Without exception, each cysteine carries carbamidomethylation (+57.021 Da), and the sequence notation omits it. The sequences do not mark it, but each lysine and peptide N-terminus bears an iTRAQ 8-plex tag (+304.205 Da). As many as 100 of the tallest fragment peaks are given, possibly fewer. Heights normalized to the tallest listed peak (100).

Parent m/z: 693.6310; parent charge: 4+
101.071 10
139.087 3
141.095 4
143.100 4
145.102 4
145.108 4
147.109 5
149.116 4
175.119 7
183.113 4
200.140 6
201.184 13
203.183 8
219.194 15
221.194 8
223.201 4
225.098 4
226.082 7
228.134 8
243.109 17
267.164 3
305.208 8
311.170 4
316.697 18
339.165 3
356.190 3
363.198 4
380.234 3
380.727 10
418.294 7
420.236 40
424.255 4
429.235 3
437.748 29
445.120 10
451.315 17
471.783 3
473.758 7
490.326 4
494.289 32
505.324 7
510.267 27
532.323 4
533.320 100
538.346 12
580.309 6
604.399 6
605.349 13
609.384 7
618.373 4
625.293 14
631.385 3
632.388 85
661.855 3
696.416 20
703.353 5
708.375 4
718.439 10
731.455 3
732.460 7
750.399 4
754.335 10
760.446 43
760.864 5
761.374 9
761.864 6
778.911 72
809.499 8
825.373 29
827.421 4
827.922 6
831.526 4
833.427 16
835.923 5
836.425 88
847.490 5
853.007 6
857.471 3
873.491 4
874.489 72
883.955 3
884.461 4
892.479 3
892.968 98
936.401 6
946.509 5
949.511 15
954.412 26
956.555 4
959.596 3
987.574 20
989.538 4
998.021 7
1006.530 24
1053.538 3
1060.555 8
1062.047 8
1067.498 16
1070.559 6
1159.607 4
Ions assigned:
175.12: y1 +R
363.20: y3 +TS
510.27: y4 +F
625.29: y5 +D
754.34: y6 +E
825.37: y7 +A
954.41: y8 +E
1067.50: y9 +I
750.40: y10²⁺ +K
778.91: y11²⁺ +G
836.43: y12²⁺ +D
892.97: y13²⁺ +L
949.51: y14²⁺ +L
1006.53: y15²⁺ +N
1070.56: y16²⁺ +Q
420.24: b1 +D
533.32: b2 +L
632.39: b3 +V
760.45: b4 +Q
874.49: b5 +N
987.57: b6 +L
853.01: b10²⁺
936.40: y8-H2O
827.42: y12-H2O²⁺
883.96: y13-H2O²⁺
884.46: y13-NH3²⁺
998.02: y15-NH3²⁺
1062.05: y16-NH3²⁺
857.47: b5-NH3
505.32: a2
604.40: a3
732.46: a4
200.14: int. VQ-CO
228.13: int. VQ
243.11: int. QN
356.19: int. QNL
490.33: int. GK
605.35: int. DGK
718.44: int. LDGK
101.07: imm Q
305.21: tag ion
827.92: y12-H2O²⁺ 13C
Proposed peptide: DLVQNLLDGKIEAEDFTSR
Posterior probability: 99%
Error: -0.5 ppm
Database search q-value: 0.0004
Precursor neutral mass: 2770.495 Da
Order taken from the database: T17-S18

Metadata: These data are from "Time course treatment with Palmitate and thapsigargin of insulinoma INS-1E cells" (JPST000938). The sample comes from Rattus rattus. Sample details: material: INS-1E insulinoma cells; strain: INS-1E. The digesting enzyme was trypsin. The instrument in this experiment was LTQ Orbitrap Velos; ions were fragmented by HCD.